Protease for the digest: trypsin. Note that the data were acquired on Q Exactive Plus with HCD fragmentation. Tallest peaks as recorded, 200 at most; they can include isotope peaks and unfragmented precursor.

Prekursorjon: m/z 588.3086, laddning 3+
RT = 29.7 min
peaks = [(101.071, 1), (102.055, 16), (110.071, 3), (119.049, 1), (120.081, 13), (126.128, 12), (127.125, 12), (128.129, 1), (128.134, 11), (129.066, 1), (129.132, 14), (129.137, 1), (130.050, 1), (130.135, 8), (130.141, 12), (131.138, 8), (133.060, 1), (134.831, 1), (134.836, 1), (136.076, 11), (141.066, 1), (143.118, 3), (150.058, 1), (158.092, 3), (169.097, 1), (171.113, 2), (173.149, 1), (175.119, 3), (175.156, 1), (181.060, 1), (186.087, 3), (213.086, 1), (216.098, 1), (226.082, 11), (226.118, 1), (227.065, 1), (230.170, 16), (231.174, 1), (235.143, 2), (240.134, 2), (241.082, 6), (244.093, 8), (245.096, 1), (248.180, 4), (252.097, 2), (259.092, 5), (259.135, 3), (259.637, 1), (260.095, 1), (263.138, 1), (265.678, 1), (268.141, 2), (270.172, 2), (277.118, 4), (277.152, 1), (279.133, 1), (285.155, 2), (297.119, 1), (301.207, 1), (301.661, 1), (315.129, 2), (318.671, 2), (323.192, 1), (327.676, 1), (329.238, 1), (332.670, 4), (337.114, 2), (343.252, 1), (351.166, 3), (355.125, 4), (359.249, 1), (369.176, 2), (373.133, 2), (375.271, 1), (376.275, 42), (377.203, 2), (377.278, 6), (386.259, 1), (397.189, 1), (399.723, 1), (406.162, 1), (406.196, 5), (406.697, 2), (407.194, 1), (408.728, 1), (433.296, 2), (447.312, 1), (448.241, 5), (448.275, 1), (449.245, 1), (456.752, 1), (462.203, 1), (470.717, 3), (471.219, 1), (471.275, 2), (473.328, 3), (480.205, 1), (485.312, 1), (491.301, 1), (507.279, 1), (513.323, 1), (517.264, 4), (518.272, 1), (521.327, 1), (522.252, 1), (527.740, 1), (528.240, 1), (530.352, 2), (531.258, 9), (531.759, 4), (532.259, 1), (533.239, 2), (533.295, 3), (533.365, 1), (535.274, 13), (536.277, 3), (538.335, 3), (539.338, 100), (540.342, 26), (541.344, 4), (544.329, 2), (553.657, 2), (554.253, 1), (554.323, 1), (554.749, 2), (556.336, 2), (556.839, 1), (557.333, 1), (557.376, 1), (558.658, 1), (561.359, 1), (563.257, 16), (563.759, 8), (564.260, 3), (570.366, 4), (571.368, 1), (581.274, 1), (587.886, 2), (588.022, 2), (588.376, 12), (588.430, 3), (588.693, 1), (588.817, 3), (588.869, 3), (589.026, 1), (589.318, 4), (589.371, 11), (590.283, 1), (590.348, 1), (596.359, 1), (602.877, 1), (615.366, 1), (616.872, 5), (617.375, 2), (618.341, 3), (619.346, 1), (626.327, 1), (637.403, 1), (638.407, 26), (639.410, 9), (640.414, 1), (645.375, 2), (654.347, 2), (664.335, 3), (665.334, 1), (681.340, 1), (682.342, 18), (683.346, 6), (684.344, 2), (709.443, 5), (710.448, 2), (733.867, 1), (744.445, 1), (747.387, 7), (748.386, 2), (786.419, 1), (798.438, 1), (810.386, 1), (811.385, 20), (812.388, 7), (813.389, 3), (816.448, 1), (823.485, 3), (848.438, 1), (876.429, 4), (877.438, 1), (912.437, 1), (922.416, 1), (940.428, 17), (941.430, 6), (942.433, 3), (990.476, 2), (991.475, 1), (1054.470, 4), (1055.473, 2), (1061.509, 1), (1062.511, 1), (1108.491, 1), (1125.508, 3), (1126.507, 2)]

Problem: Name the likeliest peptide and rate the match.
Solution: [TMT6plex]-M[Oxidation]ASFEENAVYK[TMT6plex], 99%

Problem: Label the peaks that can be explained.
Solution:
| m/z | ion |
|---|---|
| 539.338 | y2 |
| 376.275 | y1 |
| 540.342 | y2 M+1 |
| 638.407 | y3 |
| 811.385 | b5 |
| 682.342 | b4 |
| 940.428 | b6 |
| 102.055 | imm E |
| 230.170 | tag ion |
| 129.132 | tag reporter |
| 535.274 | b3 |
| 120.081 | imm F |
| 127.125 | tag reporter |
| 130.141 | tag reporter |
| 126.128 | tag reporter |
| 128.134 | tag reporter |
| 136.076 | imm Y |
| 226.082 | internal EN-18 |
| 639.410 | y3 M+1 |
| 131.138 | tag reporter |
| 244.093 | internal EN |
| 130.135 | tag reporter |
| 747.387 | b5-64 |
| 812.388 | b5 M+1 |
| 941.430 | b6 M+1 |
| 241.082 | internal EE-18 |
| 683.346 | b4 M+1 |
| 377.278 | y1 M+1 |
| 448.241 | b2 |
| 709.443 | y4 |
| 259.092 | internal EE |
| 876.429 | b6-64 |
| 517.264 | b3-18 |
| 355.125 | internal EEN-18 |
| 277.118 | internal FE |
| 1054.470 | b7 |
| 541.344 | y2 M+2 |
| 158.092 | internal NA-28 |
| 186.087 | internal NA |
| 536.277 | b3 M+1 |
| 143.118 | internal AV-28 |
| 1125.508 | b8 |
| 823.485 | y5 |
| 664.335 | b4-18 |
| 618.341 | b4-64 |
| 942.433 | b6 M+2 |
| 813.389 | b5 M+2 |
| 377.203 | b1 |
| 373.133 | internal EEN |
| 1055.473 | b7 M+1 |
| 235.143 | internal VY-28 |
| 471.275 | b3-64 |
| 990.476 | b7-64 |
| 1126.507 | b8 M+1 |
| 270.172 | y2^2 |
| 171.113 | internal AV |
| 285.155 | internal NAV |
| 654.347 | a4 |
| 315.129 | internal ENA |
| 748.386 | b5-64 M+1 |
| 684.344 | b4 M+2 |
| 710.448 | y4 M+1 |
| 1061.509 | b8-64 |
| 231.174 | tag ion M+1 |
| 922.416 | b6-18 |
| 297.119 | internal ENA-18 |
| 640.414 | y3 M+2 |
| 877.438 | b6-64 M+1 |
| 1062.511 | b8-64 M+1 |
| 129.137 | tag reporter |
| 263.138 | internal VY |
| 406.162 | internal FEE |
| 912.437 | a6 |
| 128.129 | tag reporter |
| 507.279 | a3 |
| 245.096 | internal EN M+1 |
| 521.327 | y2-18 |
| 665.334 | b4-18 M+1 |
| 216.098 | internal EN-28 |
| 449.245 | b2 M+1 |
| 359.249 | y1-17 |
| 991.475 | b7-64 M+1 |
| 619.346 | b4-64 M+1 |
| 518.272 | b3-18 M+1 |
| 260.095 | internal EE M+1 |